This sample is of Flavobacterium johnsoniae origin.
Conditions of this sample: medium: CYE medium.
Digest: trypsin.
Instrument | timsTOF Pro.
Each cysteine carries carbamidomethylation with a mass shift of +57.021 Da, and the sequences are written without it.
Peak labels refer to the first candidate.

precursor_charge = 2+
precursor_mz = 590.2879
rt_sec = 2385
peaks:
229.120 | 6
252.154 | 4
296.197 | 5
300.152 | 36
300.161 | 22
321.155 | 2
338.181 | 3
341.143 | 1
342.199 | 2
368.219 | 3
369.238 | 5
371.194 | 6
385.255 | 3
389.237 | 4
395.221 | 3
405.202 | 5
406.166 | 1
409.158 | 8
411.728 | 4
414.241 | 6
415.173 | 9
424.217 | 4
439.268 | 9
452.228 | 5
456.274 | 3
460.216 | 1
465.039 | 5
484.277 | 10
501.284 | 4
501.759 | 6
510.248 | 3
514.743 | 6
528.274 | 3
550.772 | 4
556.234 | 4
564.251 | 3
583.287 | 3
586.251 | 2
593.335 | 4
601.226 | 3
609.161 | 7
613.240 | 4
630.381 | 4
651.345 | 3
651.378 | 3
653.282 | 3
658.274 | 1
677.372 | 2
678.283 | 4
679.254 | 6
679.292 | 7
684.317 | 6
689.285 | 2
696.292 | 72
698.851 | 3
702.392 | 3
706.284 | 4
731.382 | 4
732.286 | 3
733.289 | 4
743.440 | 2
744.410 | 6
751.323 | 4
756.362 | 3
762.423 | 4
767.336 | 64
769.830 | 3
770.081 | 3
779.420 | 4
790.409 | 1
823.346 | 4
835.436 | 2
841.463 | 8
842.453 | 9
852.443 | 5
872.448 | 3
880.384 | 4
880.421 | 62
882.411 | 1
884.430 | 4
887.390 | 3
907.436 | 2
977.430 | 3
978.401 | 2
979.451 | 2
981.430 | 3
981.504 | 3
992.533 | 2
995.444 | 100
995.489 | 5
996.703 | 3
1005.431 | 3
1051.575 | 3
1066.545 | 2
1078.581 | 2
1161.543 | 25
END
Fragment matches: y8 at 995.444; y5 at 696.292; y6 at 767.336; y7 at 880.421; b3 at 300.152; b5 at 484.277; int(LD) at 229.120; y3 at 452.228; y5-H2O at 678.283; y4-NH3 at 564.251; y8-H2O at 977.430; y2 at 338.181; y2-NH3 at 321.155; y8-NH3 at 978.401
Peptide matches:
#1 ALDLADENYR, probability 0.99
Modified residues: none
Elemental formula: C50H78N14O19
Theoretical neutral mass: 1178.5568 Da
Backbone bonds with an ion: 6 of 9
From protein: Outer membrane protein TolC (SAMN05444388_101593, A0A1M5GWK1)
Residues: 388-397
Organism: Flavobacterium johnsoniae
Precursor neutral mass: 1178.561 Da
Residues whose order the peaks leave open: A1-L2, D6-E7, Y9-R10